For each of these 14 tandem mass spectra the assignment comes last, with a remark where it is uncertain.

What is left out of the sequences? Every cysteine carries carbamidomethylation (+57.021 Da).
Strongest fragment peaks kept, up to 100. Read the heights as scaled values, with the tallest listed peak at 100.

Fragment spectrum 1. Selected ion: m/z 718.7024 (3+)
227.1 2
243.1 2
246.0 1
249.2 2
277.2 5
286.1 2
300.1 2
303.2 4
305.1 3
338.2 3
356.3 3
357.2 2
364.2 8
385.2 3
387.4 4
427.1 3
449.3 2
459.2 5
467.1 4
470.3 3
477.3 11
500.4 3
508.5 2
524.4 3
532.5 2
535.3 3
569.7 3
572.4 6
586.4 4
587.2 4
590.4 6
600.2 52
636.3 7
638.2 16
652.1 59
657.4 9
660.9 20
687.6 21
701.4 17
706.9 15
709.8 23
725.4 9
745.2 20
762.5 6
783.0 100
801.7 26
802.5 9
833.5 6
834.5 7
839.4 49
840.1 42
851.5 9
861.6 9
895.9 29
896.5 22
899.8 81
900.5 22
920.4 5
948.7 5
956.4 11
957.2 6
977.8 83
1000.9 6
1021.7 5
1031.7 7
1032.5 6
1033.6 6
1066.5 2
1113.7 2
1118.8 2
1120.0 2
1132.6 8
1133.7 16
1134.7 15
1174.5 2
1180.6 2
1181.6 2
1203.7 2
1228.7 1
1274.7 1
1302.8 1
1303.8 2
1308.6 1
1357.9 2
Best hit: SIYILDEPTTGLHVDDISR(+10.01), 0.99
Molecular formula: C88[13C]6H150N20[15N]4O33 | Theoretical neutral mass: 2153.0880 Da | Backbone bonds with an ion: 10 of 18 | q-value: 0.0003 | Protein: UvrABC system protein A (uvrA, A0A0H3K7M0) | Organism: Staphylococcus aureus
Interpreted peaks:
385.2 → y3
500.4 → y4
851.5 → y7
1021.7 → y9
660.9 → y12++
725.4 → y13++
783.0 → y14++
839.4 → y15++
895.9 → y16++
977.8 → y17++
364.2 → b3
477.3 → b4
590.4 → b5
1133.7 → b10
1303.8 → b12
833.5 → y7-H2O
459.2 → b4-H2O
572.4 → b5-H2O
687.6 → b6-H2O

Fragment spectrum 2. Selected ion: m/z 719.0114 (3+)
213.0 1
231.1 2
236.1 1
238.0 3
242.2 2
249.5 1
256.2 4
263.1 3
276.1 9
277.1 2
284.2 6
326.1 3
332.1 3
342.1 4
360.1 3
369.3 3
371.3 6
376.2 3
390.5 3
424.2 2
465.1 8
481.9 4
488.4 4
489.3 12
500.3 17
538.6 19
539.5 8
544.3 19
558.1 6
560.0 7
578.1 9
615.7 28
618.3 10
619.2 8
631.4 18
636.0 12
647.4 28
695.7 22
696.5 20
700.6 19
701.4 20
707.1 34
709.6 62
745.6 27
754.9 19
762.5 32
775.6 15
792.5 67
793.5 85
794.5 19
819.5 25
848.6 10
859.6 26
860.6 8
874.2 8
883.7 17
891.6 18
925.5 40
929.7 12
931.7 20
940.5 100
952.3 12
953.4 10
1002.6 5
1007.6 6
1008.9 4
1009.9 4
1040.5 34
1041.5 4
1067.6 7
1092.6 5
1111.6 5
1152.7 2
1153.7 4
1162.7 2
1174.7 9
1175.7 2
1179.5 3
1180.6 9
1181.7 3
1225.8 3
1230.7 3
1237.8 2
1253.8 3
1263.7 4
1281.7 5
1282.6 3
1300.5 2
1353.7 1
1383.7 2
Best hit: FQNQSFK(+8.01)NLDYDFESVR(+10.01), 0.99
Molecular formula: C84[13C]12H137N19[15N]6O31 | Theoretical neutral mass: 2154.0137 Da | Backbone bonds with an ion: 10 of 16 | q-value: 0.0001 | Protein: 5-methyltetrahydropteroyltriglutamate--homocysteine methyltransferase (metE, A6QE38) | Organism: Staphylococcus aureus
Interpreted peaks:
284.2 → y2
371.3 → y3
500.3 → y4
647.4 → y5
762.5 → y6
925.5 → y7
1040.5 → y8
1153.7 → y9
883.7 → y14++
940.5 → y15++
276.1 → b2
1002.6 → b8
1230.7 → b10
615.7 → b10++
754.9 → b12++
931.7 → y15-H2O++
819.5 → y13++ or b13-H2O++
1041.5 → y8 iso1

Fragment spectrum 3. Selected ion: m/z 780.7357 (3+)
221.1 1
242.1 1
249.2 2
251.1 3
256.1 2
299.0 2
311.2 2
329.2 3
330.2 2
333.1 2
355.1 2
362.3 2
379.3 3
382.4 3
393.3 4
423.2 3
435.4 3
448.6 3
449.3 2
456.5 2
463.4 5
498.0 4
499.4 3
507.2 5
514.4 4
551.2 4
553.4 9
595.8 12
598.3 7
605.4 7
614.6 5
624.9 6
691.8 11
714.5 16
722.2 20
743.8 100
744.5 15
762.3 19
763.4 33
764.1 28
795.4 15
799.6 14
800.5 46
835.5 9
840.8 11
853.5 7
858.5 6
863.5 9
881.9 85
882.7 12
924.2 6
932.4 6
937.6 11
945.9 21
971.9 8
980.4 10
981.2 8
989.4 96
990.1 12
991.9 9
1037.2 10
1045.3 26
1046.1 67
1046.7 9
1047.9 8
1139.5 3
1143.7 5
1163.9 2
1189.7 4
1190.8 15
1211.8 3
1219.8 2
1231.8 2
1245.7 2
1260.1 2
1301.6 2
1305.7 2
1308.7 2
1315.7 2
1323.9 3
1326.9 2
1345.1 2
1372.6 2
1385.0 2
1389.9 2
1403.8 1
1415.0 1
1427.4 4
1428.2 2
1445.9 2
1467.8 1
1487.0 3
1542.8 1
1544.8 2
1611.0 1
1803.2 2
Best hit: TFLSQYLPAQPGDM(+15.99)ITLDGKK with an M+1 precursor, 0.85
Molecular formula: C105H167N25O33S | Theoretical neutral mass: 2338.1879 Da | Backbone bonds with an ion: 7 of 20 | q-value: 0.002 | Protein: tRNA-specific 2-thiouridylase MnmA (mnmA, A6QHG3) | Organism: Staphylococcus aureus
Interpreted peaks:
1190.8 → y11
595.8 → y11++
743.8 → y14++
800.5 → y15++
881.9 → y16++
945.9 → y17++
989.4 → y18++
1046.1 → y19++
249.2 → b2
362.3 → b3
449.3 → b4
853.5 → b7
1301.6 → y12-NH3
1372.6 → y13-NH3
1037.2 → y19-H2O++
722.2 → b6-H2O
835.5 → b7-H2O
932.4 → b8-H2O

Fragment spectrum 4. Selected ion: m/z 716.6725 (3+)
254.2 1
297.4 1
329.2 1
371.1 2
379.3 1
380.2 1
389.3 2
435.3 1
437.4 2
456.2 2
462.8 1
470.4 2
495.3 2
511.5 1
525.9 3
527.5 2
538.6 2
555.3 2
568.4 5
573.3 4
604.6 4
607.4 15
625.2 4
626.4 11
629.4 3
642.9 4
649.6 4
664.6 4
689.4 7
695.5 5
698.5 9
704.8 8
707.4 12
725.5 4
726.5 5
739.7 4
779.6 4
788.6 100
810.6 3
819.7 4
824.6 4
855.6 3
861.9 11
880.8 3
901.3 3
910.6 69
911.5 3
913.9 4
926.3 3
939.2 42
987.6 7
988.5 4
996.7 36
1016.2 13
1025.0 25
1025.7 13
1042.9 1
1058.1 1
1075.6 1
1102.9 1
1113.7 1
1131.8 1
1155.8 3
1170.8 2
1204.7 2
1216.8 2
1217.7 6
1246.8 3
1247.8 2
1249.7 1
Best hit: VGDGPFPTELFDEDGHHIR(+10.01), 0.99
Molecular formula: C89[13C]6H136N22[15N]4O31 | Theoretical neutral mass: 2146.9948 Da | Backbone bonds with an ion: 9 of 18 | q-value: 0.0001 | Protein: Adenylosuccinate synthetase (purA, P65884) | Organism: Staphylococcus aureus
Interpreted peaks:
437.4 → y7++
568.4 → y9++
689.4 → y11++
788.6 → y13++
861.9 → y14++
910.6 → y15++
607.4 → y15+++
939.2 → y16++
626.4 → y16+++
996.7 → y17++
1025.0 → y18++
573.3 → b6
1016.2 → y18-H2O++

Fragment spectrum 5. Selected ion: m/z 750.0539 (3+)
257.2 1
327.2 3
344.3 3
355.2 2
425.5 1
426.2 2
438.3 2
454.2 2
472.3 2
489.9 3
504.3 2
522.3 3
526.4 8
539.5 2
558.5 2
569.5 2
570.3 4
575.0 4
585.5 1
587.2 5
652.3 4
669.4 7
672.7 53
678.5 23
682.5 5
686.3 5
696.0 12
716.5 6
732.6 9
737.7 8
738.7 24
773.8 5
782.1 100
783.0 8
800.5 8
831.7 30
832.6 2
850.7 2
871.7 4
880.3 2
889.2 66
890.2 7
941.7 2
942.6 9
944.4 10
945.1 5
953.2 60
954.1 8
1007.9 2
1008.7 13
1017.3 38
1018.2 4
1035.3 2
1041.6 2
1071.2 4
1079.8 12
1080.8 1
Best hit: TNQQDVATNQAVQTSK(+8.01)PMIR(+10.01), 0.99
Molecular formula: C79[13C]12H156N24[15N]6O33S | Theoretical neutral mass: 2247.1396 Da | Backbone bonds with an ion: 10 of 19 | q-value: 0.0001 | Protein: FtsK/SpoIIIE (DNA translocase stage III) family protein (NWMN_1634, A0A0H3K908) | Organism: Staphylococcus aureus
Interpreted peaks:
526.4 → y4
489.9 → y8++
539.5 → y9++
575.0 → y10++
696.0 → y12++
782.1 → y14++
831.7 → y15++
889.2 → y16++
953.2 → y17++
1017.3 → y18++
678.5 → y18+++
344.3 → b3
472.3 → b4
587.2 → b5
686.3 → b6
737.7 → y13-H2O++
327.2 → b3-NH3
454.2 → b4-H2O

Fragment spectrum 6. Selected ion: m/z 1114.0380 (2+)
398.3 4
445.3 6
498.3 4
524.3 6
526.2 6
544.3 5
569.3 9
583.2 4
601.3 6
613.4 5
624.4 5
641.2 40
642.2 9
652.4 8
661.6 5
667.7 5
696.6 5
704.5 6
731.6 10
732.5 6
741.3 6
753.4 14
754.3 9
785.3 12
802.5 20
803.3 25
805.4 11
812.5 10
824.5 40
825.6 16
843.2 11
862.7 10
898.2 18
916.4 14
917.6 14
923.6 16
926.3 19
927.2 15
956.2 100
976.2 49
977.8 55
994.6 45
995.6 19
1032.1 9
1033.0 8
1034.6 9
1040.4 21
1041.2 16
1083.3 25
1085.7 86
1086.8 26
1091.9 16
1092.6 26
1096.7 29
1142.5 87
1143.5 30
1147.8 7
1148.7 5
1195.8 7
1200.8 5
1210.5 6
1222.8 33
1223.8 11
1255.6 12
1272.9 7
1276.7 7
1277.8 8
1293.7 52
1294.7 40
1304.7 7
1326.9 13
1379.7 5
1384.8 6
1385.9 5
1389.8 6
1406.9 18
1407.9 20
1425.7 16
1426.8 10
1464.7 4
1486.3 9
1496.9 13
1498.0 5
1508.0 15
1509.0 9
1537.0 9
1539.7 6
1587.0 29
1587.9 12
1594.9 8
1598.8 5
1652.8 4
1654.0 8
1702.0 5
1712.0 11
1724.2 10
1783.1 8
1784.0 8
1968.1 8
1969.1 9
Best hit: SGETEDTTIADIAVATNAGQIK, carrying a sodium ion in place of a proton (+21.982 Da) at an undetermined site, 0.90
Protein: Enolase (eno, A6QF85) | Organism: Staphylococcus aureus
Interpreted peaks:
445.3 → y4
731.6 → y7
802.5 → y8
1085.7 → y11
1200.8 → y12
1384.8 → y14
1587.0 → y16
1702.0 → y17
916.4 → y18++
526.2 → b5
641.2 → b6
843.2 → b8
956.2 → b9
1142.5 → b11
1255.6 → b12
1425.7 → b14
1496.9 → b15
1712.0 → b17
1783.1 → b18
1968.1 → b20
785.3 → y8-NH3 or y16-H2O++
642.2 → b6 iso1
732.5 → y7 iso1
1086.8 → y11 iso1
1143.5 → b11 iso1
1385.9 → y14 iso1
1426.8 → b14 iso1
1498.0 → b15 iso1
1587.9 → y16 iso1
1784.0 → b18 iso1
1969.1 → b20 iso1

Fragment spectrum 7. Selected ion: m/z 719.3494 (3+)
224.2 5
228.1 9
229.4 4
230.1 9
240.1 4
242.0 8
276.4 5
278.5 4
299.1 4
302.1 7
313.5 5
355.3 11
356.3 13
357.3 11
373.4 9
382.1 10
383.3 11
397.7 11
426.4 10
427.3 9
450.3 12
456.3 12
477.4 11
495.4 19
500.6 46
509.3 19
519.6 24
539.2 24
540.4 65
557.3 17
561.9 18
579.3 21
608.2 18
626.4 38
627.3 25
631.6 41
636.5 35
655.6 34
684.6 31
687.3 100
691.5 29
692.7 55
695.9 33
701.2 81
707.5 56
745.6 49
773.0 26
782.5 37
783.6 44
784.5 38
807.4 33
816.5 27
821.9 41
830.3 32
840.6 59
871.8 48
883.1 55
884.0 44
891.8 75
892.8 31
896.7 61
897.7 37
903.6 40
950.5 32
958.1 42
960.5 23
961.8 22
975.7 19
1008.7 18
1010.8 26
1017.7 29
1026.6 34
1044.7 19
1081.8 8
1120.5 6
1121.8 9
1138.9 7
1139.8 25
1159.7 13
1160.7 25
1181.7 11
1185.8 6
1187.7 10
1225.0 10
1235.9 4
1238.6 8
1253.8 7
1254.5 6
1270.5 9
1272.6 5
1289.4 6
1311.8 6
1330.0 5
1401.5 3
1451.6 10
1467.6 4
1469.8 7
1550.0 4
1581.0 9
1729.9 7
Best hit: VSFDYIDWINSEFGQIGR(+10.01), 0.99
Molecular formula: C93[13C]6H140N20[15N]4O30 | Theoretical neutral mass: 2155.0250 Da | Backbone bonds with an ion: 10 of 17 | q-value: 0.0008 | Protein: Uncharacterized protein (NWMN_0229, A0A0H3K5X4) | Organism: Staphylococcus aureus
Interpreted peaks:
355.3 → y3
540.4 → y5
687.3 → y6
816.5 → y7
903.6 → y8
1017.7 → y9
509.3 → y9++
773.0 → y13++
840.6 → b7
1026.6 → b8
1253.8 → b10
1469.8 → b12
958.1 → b16++
224.2 → y2-H2O
707.5 → b6-H2O or y12-H2O++

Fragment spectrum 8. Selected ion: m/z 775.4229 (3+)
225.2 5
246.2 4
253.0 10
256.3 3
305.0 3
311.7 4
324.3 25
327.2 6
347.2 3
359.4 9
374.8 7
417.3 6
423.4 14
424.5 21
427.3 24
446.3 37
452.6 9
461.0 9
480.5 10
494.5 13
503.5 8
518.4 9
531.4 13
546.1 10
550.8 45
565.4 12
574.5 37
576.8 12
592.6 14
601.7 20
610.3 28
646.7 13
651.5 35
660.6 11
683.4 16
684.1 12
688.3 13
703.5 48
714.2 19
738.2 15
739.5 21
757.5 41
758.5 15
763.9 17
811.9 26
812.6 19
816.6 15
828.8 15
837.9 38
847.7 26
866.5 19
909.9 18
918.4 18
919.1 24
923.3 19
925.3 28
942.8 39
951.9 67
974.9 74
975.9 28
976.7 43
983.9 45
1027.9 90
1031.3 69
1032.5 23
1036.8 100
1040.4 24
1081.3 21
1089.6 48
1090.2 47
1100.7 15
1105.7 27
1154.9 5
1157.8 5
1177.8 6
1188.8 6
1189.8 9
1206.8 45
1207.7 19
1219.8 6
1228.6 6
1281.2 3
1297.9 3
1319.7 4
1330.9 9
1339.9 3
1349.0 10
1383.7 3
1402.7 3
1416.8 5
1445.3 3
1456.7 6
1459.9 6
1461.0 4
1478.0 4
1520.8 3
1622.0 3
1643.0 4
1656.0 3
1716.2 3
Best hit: (+26.02)-ILAVGGNPVGTLTECLEQSIVK, 0.80
Interpreted peaks:
246.2 → y2
359.4 → y3
446.3 → y4
574.5 → y5
703.5 → y6
816.6 → y7
976.7 → y8
1105.7 → y9
1206.8 → y10
1319.7 → y11
660.6 → y11++
1478.0 → y13
739.5 → y13++
837.9 → y15++
923.3 → y17++
951.9 → y18++
1036.8 → y20++
324.3 → b3
423.4 → b4
480.5 → b5
651.5 → b7
847.7 → b9
424.5 → b9++
503.5 → b11++
1219.8 → b13
1349.0 → b14
1622.0 → b16
811.9 → b16++
983.9 → b19++
1040.4 → b20++
1089.6 → b21++
1188.8 → y10-H2O
1189.8 → y10-NH3
1459.9 → y13-H2O
1656.0 → y15-H2O
828.8 → y15-H2O++
942.8 → y18-H2O++
1027.9 → y20-H2O++
494.5 → b11-H2O++
1100.7 → b12-H2O
601.7 → b13-H2O++
1330.9 → b14-H2O
974.9 → b19-H2O++
1031.3 → b20-H2O++
225.2 → a2
1207.7 → y10 iso1
1461.0 → y13-H2O iso1

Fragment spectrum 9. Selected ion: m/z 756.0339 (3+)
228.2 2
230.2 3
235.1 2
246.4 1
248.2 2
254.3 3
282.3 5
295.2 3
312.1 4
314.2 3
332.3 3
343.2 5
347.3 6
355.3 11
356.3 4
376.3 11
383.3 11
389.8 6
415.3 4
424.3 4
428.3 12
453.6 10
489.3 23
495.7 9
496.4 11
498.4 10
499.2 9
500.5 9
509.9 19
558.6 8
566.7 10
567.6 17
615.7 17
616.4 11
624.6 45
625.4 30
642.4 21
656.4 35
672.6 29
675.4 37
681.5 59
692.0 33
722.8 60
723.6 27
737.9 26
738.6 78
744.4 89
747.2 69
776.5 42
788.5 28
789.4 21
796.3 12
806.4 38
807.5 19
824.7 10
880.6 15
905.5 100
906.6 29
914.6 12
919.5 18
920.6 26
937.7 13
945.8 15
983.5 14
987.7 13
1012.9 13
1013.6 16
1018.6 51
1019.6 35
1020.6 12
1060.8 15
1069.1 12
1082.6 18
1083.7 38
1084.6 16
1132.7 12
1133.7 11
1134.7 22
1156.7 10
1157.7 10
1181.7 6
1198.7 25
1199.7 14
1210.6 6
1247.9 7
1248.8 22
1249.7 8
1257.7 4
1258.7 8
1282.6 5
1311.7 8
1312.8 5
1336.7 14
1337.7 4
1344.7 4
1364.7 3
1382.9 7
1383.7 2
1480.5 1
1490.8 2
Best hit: YEDREIVINNN(+0.98)ETGEITQK, 0.55 / YEDREIVINN(+0.98)NETGEITQK, 0.30
The site of the modification is ambiguous.
Protein: Probable branched-chain-amino-acid aminotransferase (ilvE, P63512) | Organism: Staphylococcus aureus
Interpreted peaks (best match):
376.3 → y3
489.3 → y4
675.4 → y6
776.5 → y7
1134.7 → y10
624.6 → y11++
347.3 → b5++
806.4 → b6
1018.6 → b8
509.9 → b8++
1132.7 → b9
1490.8 → b12
796.3 → b13++
1060.8 → b18++
880.6 → b15-H2O++
453.6 → b7++ or y8++
672.6 → b11-H2O++ or y12-H2O++
681.5 → y12++ or b11++
905.5 → y8 or b7
987.7 → y17++ or b17-H2O++
807.5 → b6 iso1
1019.6 → b8 iso1

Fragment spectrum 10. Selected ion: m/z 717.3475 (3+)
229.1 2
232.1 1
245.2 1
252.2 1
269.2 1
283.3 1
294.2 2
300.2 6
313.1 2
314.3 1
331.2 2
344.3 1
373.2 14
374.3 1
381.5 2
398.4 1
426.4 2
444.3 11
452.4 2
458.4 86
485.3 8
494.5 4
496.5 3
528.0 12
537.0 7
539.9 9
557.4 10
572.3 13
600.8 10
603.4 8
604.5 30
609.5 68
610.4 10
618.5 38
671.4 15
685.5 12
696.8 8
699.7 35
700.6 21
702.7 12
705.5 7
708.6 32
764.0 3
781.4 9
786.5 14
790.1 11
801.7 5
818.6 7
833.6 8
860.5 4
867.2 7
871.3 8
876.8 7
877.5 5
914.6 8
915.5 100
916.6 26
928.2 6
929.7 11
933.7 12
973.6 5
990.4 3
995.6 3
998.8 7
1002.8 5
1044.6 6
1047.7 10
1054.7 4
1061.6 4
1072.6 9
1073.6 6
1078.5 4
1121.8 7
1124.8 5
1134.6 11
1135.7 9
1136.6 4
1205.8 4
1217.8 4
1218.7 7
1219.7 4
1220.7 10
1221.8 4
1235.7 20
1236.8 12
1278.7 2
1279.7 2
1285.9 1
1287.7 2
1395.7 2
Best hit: VAHYISENTGYPFVSSENK(+8.01), 0.99
Molecular formula: C90[13C]6H140N22[15N]2O32 | Theoretical neutral mass: 2149.0207 Da | Backbone bonds with an ion: 8 of 18 | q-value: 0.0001 | Protein: Fumarate hydratase class II (fumC, P64172) | Organism: Staphylococcus aureus
Interpreted peaks:
269.2 → y2
485.3 → y4
572.3 → y5
818.6 → y7
915.5 → y8
1078.5 → y9
539.9 → y9++
914.6 → b8
1072.6 → b10
537.0 → b10++
1235.7 → b11
618.5 → b11++
790.1 → b14++
833.6 → b15++
998.8 → b18++
1061.6 → y9-NH3
1054.7 → b10-H2O
528.0 → b10-H2O++
609.5 → b11-H2O++
671.4 → y6 or b6
916.6 → y8 iso1
1073.6 → b10 iso1

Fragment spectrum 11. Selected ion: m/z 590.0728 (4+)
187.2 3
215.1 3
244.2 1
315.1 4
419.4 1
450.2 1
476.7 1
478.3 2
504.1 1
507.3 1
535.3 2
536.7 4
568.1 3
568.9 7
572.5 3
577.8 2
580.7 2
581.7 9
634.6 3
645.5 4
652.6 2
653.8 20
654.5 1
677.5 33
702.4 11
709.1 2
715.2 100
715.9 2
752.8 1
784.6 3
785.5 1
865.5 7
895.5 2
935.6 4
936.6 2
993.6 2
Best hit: TLLAGLQQNHTLDFQEQVR(+10.01)K(+8.01), 0.75
Interpreted peaks:
677.5 → y5
653.8 → y16+++
715.2 → y18+++
215.1 → b2
581.7 → y9-H2O++
187.2 → a2

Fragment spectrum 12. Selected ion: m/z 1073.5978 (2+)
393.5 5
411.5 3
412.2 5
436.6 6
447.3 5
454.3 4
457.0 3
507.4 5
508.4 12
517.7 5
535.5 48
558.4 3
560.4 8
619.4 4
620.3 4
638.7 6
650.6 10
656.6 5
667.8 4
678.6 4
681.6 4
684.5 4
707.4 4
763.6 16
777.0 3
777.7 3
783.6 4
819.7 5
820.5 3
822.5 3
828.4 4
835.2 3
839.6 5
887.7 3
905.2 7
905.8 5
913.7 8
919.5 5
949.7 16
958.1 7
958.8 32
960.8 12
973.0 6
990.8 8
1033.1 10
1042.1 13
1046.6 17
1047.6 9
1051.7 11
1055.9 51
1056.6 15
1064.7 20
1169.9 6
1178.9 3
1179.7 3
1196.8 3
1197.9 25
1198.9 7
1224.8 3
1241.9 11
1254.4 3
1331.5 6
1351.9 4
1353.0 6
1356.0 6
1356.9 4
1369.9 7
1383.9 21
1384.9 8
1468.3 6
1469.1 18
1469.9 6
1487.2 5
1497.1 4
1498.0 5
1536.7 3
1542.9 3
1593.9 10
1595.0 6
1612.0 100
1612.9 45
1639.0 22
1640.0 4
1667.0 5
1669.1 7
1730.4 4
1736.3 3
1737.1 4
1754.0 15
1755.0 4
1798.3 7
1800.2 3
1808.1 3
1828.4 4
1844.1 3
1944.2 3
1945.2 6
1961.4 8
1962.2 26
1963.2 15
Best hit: IIR(+10.01)DGIVQYEGELDTLK(+8.01)R(+10.01), 0.99
Molecular formula: C75[13C]18H156N16[15N]10O30 | Theoretical neutral mass: 2145.1788 Da | Backbone bonds with an ion: 11 of 17 | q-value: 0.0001 | Protein: Translation initiation factor IF-2 (infB, A6QGG8) | Organism: Staphylococcus aureus
Interpreted peaks:
535.5 → y4
763.6 → y6
949.7 → y8
1241.9 → y10
1369.9 → y11
1639.0 → y14
1754.0 → y15
960.8 → y16++
393.5 → b3
508.4 → b4
678.6 → b6
777.7 → b7
905.8 → b8
1197.9 → b10
1383.9 → b12
1612.0 → b14
913.7 → b16++
1962.2 → b17
1224.8 → y10-NH3
1351.9 → y11-H2O
887.7 → b8-H2O
1051.7 → b9-NH3
1179.7 → b10-H2O
1593.9 → b14-H2O
1808.1 → b16-H2O
1944.2 → b17-H2O
1945.2 → b17-NH3
650.6 → y5 or a6
1064.7 → precursor-H2O++
1198.9 → b10 iso1
1384.9 → b12 iso1
1612.9 → b14 iso1
1640.0 → y14 iso1
1755.0 → y15 iso1
1963.2 → b17 iso1

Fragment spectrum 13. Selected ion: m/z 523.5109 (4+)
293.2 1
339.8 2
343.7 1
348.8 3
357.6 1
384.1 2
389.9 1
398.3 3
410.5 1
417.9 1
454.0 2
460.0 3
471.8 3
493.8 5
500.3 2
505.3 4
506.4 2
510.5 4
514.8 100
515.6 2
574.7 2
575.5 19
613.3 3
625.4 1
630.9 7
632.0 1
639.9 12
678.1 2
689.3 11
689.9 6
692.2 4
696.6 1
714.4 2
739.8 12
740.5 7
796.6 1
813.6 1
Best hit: QHSFLTVEPYWTYHFK(+8.01), 0.85
Molecular formula: C96[13C]6H135N21[15N]2O25 | Theoretical neutral mass: 2090.0141 Da | Backbone bonds with an ion: 5 of 15 | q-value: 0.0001 | Protein: Uncharacterized protein (NWMN_0530, A0A0H3KEM8) | Organism: Staphylococcus aureus
Interpreted peaks:
575.5 → y8++
639.9 → y9++
689.3 → y10++
460.0 → y10+++
739.8 → y11++
493.8 → y11+++
500.3 → b4
613.3 → b5
714.4 → b6
471.8 → b8++
630.9 → y9-H2O++

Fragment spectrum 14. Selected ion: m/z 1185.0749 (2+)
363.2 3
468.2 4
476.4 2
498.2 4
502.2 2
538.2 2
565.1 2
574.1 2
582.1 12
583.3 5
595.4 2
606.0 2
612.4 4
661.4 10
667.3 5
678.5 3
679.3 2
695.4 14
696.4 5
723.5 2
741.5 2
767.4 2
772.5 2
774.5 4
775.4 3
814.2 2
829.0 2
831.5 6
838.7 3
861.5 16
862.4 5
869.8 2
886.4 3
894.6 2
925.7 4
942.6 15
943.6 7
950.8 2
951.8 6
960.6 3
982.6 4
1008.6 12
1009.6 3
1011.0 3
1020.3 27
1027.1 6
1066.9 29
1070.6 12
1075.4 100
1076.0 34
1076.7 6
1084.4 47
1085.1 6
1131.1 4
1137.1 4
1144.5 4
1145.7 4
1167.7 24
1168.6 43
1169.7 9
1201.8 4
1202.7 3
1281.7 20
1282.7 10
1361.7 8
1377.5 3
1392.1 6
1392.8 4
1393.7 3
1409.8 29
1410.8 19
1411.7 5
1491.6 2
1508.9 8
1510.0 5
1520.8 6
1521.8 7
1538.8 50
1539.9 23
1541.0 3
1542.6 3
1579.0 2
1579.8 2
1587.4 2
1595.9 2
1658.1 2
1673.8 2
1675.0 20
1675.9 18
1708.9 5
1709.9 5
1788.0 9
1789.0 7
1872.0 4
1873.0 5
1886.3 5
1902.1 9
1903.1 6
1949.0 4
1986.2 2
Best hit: SDQHNLK(+8.01)EQLCFSLYNAQR(+10.01), 0.99
Molecular formula: C88[13C]12H155N25[15N]6O33S | Theoretical neutral mass: 2368.1349 Da | Backbone bonds with an ion: 14 of 18 | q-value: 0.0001 | Protein: HTH-type transcriptional regulator MgrA (mgrA, P0C1S0) | Organism: Staphylococcus aureus
Interpreted peaks:
661.4 → y5
774.5 → y6
861.5 → y7
1008.6 → y8
1168.6 → y9
1281.7 → y10
1409.8 → y11
1538.8 → y12
1675.0 → y13
1788.0 → y14
894.6 → y14++
1902.1 → y15
1020.3 → y16++
1084.4 → y17++
468.2 → b4
695.4 → b6
831.5 → b7
960.6 → b8
1201.8 → b10
1361.7 → b11
1508.9 → b12
1595.9 → b13
1708.9 → b14
1872.0 → b15
1392.8 → y11-NH3
1520.8 → y12-H2O
1521.8 → y12-NH3
1075.4 → y17-H2O++
678.5 → b6-NH3
1070.6 → b9-H2O
667.3 → a6
942.6 → b8-H2O or y15-H2O++
679.3 → b6-NH3 iso1
696.4 → b6 iso1
775.4 → y6 iso1
862.4 → y7 iso1
1009.6 → y8 iso1
1169.7 → y9 iso1
1202.7 → b10 iso1
1282.7 → y10 iso1
1393.7 → y11-NH3 iso1
1410.8 → y11 iso1
1510.0 → b12 iso1
1539.9 → y12 iso1
1675.9 → y13 iso1
1709.9 → b14 iso1
1789.0 → y14 iso1
1873.0 → b15 iso1
1903.1 → y15 iso1

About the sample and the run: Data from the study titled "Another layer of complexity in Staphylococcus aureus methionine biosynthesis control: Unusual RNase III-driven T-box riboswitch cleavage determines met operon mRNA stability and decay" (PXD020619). The sample is from Staphylococcus aureus subsp. aureus str. Newman. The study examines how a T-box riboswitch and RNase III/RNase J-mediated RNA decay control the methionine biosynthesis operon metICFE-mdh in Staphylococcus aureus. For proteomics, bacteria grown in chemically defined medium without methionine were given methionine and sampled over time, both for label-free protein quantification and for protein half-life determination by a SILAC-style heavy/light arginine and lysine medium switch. Proteolysis was carried out with trypsin. Fragments were measured at unit resolution, so match them within 0.5 m/z.